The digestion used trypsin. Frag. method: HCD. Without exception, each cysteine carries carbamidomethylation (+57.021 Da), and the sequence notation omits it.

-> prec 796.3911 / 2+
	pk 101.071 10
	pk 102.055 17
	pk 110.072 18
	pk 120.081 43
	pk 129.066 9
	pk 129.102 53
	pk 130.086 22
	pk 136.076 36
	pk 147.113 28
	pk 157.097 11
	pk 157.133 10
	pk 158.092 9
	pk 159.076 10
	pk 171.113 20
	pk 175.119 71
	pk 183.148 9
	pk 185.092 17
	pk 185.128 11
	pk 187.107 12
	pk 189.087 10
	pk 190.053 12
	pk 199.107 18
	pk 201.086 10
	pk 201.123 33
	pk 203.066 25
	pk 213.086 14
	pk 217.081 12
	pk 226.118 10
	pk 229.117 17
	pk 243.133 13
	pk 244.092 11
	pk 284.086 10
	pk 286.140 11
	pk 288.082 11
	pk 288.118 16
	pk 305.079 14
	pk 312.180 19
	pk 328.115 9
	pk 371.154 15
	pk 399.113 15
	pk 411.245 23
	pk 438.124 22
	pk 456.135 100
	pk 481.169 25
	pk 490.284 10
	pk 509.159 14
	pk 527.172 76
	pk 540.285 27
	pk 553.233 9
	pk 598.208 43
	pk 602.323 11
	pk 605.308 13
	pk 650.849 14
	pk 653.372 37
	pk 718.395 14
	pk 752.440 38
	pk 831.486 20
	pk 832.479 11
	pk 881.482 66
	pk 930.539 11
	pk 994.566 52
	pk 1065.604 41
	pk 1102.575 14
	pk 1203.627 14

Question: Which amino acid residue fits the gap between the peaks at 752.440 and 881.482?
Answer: A difference of 129.042 is observed; it matches glutamate (E), residue mass 129.043.

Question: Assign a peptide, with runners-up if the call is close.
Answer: [Gln->pyro-Glu]-QGDDGAALEVIEVHR
How sure: very high

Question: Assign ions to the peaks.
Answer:
101.071: immonium Q
102.055: immonium E
110.072: immonium H
129.066: internal GA
157.133: internal AL-CO
158.092: y1-NH3
175.119: y1
185.128: internal AL
201.123: internal EV-CO
229.117: internal EV
243.133: internal LE
244.092: internal DGA
284.086: b3
288.082: internal GDD
312.180: y2
399.113: b4
411.245: y3
438.124: b5-H2O
456.135: b5
509.159: b6-H2O
527.172: b6
540.285: y4
598.208: b7
653.372: y5
752.440: y6
881.482: y7
994.566: y8
1065.604: y9

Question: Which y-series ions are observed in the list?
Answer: y1, y2, y3, y4, y5, y6, y7, y8 and y9.

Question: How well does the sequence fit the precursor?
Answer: The m/z calculates to 796.3892, so the error is +2.4 ppm.

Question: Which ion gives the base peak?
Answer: What appears at m/z 456.135 is b5, namely the first 5 residues (QGDDG), charge 1+.